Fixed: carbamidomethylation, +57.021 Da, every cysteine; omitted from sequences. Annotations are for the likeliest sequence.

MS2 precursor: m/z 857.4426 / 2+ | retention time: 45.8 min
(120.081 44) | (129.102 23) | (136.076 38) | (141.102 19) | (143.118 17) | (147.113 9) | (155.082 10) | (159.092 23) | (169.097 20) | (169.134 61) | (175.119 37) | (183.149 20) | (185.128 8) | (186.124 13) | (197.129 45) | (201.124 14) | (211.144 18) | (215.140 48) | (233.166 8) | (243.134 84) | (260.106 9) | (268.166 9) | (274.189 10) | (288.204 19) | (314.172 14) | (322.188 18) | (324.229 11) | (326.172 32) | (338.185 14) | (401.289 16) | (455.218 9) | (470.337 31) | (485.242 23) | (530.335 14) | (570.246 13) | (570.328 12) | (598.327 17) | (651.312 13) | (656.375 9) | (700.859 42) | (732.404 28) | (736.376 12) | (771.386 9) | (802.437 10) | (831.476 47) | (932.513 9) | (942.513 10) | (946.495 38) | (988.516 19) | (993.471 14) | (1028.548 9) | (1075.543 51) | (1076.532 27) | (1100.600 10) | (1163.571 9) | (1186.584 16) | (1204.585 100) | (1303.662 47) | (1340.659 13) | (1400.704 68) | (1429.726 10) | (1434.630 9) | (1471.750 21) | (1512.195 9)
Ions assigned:
175.12  y_1 +R
288.20  y_2 +L
401.29  y_3 +I
530.34  y_4 +E
732.40  y_5 +W[Oxidation]
831.48  y_6 +V
946.50  y_7 +D
1075.54  y_8 +E
1204.59  y_9 +E
1303.66  y_10 +V
1400.70  y_11 +P
700.86  y_11++
1471.75  y_12 +A
736.38  y_12++
243.13  b_2 +LE
314.17  b_3 +A
1186.58  y_9-H2O
215.14  a_2
141.10  internal-AP-CO
169.10  internal-AP
169.13  internal-PV-CO
197.13  internal-PV
268.17  internal-APV
326.17  internal-PVE
455.22  internal-PVEE
570.25  internal-PVEED
159.09  W immonium
Peptide: LEAPVEEDVW[Oxidation]EILR
Confidence: 90%
Runners-up: none in contention
Calculated monoisotopic mass: 1712.8621 Da
Stretches of unproven order: L1-E2

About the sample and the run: The sample derives from Sus scrofa domesticus. Porcine hearts decellularized and processed to ECM hydrogel; bottom-up proteomics digestion; LC-MS/MS on Q Exactive HF. Sample details: material: decellularized heart extracellular matrix hydrogel. The enzyme used for digestion was trypsin. The spectra come from Q Exactive HF, and fragmentation was by HCD.